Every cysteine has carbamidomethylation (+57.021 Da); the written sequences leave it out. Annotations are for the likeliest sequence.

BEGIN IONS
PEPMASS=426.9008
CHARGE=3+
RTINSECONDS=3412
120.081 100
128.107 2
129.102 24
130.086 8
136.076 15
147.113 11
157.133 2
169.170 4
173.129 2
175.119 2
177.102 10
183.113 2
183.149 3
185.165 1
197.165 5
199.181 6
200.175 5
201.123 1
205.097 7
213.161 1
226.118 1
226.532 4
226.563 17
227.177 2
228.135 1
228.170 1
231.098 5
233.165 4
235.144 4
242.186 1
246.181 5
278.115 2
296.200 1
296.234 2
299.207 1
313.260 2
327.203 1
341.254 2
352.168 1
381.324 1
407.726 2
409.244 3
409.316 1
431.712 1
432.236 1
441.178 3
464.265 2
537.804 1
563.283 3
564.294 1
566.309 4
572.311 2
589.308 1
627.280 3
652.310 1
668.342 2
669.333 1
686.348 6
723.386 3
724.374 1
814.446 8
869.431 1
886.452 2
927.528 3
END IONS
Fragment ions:
120.081 → imm. F
129.102 → y(1)-H2O
130.086 → y(1)-NH3
136.076 → imm. Y
147.113 → y(1)
177.102 → a(2)
205.097 → b(2)
228.170 → y(2)-H2O
242.186 → internal IK
246.181 → y(2)
278.115 → internal NY
352.168 → b(3)
407.726 → y(6)++
409.244 → y(3)
441.178 → internal NYY
464.265 → y(7)++
537.804 → y(8)++
566.309 → y(9)++
572.311 → y(4)
669.333 → y(5)-NH3
686.348 → y(5)
814.446 → y(6)
927.528 → y(7)
Plausible peptides:
1. FGFIKNYYVK | near certain
Chemical formula: C65H91N13O14; Calculated mass: 1277.6808 Da; Matched intensity: 68%; Bond coverage: 9 of 9; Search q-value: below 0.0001; Neutral mass: 1277.681 Da; Order not fixed by the main ion series: none

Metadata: The sample derives from Fervidobacterium pennivorans DSM 9078. Sample details: strain: DSM 9078; genome: CP003260. Digestion was done with trypsin. Spectra from Orbitrap Exploris 480.